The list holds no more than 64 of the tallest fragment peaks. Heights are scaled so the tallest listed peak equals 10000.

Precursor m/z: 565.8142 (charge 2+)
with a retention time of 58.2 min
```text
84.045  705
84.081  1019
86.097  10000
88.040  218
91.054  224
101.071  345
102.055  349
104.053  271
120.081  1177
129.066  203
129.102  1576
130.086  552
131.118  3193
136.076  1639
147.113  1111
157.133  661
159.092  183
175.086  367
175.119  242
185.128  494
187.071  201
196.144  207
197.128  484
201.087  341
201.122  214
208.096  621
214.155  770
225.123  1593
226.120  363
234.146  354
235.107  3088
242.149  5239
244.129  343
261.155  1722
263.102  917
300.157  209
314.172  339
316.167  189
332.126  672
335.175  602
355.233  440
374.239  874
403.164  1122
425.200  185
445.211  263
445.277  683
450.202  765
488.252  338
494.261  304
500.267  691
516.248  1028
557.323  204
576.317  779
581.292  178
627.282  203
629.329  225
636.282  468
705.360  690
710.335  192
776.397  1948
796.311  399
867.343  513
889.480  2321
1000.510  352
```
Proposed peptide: LQIAEMAINK (confidence 99%)
Chemical formula: C49H87N13O15S
Precursor mass error: -2.4 ppm
Backbone bonds with an ion: 8 of 9
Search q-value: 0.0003
Annotation: 147.113 -> y1, 261.155 -> y2, 374.239 -> y3, 445.277 -> y4, 576.317 -> y5, 705.360 -> y6, 776.397 -> y7, 889.480 -> y8, 242.149 -> b2, 355.233 -> b3, 129.102 -> y1-H2O, 130.086 -> y1-NH3, 244.129 -> y2-NH3, 1000.510 -> y9-NH3, 500.267 -> y9-H2O 2+, 225.123 -> b2-NH3, 214.155 -> a2, 157.133 -> IA-CO internal, 185.128 -> IA internal, 201.087 -> AE internal, 314.172 -> IAE internal, 316.167 -> MAI internal, 332.126 -> AEM internal, 403.164 -> AEMA internal, 445.211 -> IAEM internal, 84.045 -> Imm-E-H2O, 84.081 -> Imm-K-NH3, 86.097 -> Imm-L/I, 101.071 -> Imm-Q, 102.055 -> Imm-E, 104.053 -> Imm-M

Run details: Source species: Segatella baroniae B14. Recorded for this sample: strain: B14; material: cells; medium: M2-B. The protease here was trypsin. Note that the data were acquired on Q Exactive HF with HCD fragmentation.